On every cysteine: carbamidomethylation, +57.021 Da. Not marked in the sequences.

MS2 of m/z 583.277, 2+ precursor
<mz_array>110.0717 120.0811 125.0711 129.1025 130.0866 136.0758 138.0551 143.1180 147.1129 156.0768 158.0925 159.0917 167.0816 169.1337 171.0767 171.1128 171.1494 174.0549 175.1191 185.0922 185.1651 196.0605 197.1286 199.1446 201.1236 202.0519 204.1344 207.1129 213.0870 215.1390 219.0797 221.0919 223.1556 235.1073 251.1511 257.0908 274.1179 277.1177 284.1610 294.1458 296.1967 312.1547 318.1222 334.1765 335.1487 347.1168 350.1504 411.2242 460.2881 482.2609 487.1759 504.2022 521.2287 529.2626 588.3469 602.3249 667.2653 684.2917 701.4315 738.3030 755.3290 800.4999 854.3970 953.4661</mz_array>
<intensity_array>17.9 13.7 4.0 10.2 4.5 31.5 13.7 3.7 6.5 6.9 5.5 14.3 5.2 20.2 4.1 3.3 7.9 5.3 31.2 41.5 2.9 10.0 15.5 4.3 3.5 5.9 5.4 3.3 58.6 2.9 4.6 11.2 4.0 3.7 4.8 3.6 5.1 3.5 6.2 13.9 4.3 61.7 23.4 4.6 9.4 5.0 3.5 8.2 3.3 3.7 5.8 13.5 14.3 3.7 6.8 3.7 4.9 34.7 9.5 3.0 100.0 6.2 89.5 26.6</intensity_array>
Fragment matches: 755.3290 = y5, 854.3970 = y6, 312.1547 = b3, 213.0870 = b2, 185.0922 = a2, 684.2917 = y4, 136.0758 = Imm-Y, 175.1191 = y1, 953.4661 = y7, 318.1222 = y2-NH3, 169.1337 = internal PV-CO, 197.1286 = internal PV, 159.0917 = Imm-W, 521.2287 = y3, 294.1458 = b3-H2O, 504.2022 = y3-NH3, 335.1487 = y2, 411.2242 = b4, 171.1494 = internal VV-CO, 284.1610 = a3, 158.0925 = y1-NH3, 347.1168 = internal WC, 667.2653 = y4-NH3, 334.1765 = internal VAY, 199.1446 = internal VV, 296.1967 = internal PVV, 235.1073 = internal AY, 143.1180 = internal VA-CO, 482.2609 = b5, 350.1504 = internal YW, 207.1129 = internal AY-CO, 171.1128 = internal VA, 738.3030 = y5-NH3
Possible sequences:
#1 DPVVAYWCR - high
Modified residues: only the fixed ones
Molecular formula: C53H76N14O14S
Monoisotopic mass: 1164.5386 Da
Share of listed intensity explained: 77%
Bond coverage: 7 of 8
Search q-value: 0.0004
Measured neutral mass: 1164.539 Da
Residues the ladder does not order: D1-P2

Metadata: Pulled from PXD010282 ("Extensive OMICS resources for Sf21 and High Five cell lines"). The study's record names Spodoptera frugiperda and Trichoplusia ni. Sample details: strain: Sf21; material: cells; extract: tryptic peptides, high pH reversed-phase prefractionated; method: MaxQuant Andromeda peak list, HCD FTMS. Protein cleavage by trypsin. Multiply charged fragments may be listed at their singly charged m/z, since the data were charge-deconvoluted.